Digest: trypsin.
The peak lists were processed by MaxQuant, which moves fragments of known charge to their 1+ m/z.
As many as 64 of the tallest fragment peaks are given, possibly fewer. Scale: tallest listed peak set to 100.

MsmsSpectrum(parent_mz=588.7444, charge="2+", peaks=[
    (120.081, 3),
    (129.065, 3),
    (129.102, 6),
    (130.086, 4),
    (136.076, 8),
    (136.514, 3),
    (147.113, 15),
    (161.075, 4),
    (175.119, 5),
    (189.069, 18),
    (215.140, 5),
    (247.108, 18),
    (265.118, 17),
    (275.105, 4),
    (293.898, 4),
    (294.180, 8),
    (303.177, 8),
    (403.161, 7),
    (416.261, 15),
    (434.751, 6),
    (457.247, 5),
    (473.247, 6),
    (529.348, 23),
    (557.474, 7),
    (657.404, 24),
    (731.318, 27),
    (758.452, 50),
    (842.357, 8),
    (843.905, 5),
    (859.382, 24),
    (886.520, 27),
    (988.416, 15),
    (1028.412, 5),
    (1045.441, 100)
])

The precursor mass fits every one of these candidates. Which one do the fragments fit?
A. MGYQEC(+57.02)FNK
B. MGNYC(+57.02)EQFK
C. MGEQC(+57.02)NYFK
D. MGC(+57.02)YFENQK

Answer: C

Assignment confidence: high
Peak annotations: 147.113 (y1 +K); 294.180 (y2 +F); 457.247 (y3 +Y); 731.318 (y5 +C(+57.02)N); 859.382 (y6 +Q); 988.416 (y7 +E); 1045.441 (y8 +G); 189.069 (b2 +MG); 129.102 (y1-18); 130.086 (y1-17); 842.357 (y6-17); 1028.412 (y8-17); 161.075 (a2); 120.081 (Imm-F); 136.076 (Imm-Y)